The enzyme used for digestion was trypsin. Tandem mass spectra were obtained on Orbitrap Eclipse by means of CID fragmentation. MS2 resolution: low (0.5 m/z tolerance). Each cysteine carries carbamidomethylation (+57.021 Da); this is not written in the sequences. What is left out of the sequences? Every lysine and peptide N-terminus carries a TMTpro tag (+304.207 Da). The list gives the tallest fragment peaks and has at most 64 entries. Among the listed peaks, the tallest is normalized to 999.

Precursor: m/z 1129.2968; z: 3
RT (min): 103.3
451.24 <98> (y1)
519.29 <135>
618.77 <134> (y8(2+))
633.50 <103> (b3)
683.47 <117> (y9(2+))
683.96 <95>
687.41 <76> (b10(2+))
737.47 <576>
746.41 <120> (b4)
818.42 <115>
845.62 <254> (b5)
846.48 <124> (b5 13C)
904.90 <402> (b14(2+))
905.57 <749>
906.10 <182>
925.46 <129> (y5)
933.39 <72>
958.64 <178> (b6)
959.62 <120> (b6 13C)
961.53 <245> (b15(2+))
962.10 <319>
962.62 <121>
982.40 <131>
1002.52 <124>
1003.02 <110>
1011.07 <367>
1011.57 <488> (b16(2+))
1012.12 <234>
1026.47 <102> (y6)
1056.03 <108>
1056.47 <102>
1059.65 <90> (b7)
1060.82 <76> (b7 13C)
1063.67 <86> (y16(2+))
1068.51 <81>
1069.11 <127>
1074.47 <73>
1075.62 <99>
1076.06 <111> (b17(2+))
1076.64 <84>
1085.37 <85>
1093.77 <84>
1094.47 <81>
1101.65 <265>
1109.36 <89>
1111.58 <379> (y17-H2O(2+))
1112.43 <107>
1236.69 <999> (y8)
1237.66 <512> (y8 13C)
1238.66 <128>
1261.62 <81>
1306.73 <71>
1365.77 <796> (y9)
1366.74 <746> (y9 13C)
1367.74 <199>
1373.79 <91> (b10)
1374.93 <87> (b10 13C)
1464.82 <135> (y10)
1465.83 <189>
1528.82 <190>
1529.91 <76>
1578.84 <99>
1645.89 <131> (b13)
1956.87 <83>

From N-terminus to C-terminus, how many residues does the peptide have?
Its length is 25 residues.

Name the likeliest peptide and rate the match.
1. NTILVLTSNLGSQYLVEPLTSEEEK (0.99)

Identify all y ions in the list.
y1, y5, y6, y8, y9, y10 and y16.

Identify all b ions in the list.
b3, b4, b5, b6, b7, b10, b13, b14, b15, b16 and b17.

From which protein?
Chaperone protein ClpB (clpB, A0A291QCB4), residues 717 to 741.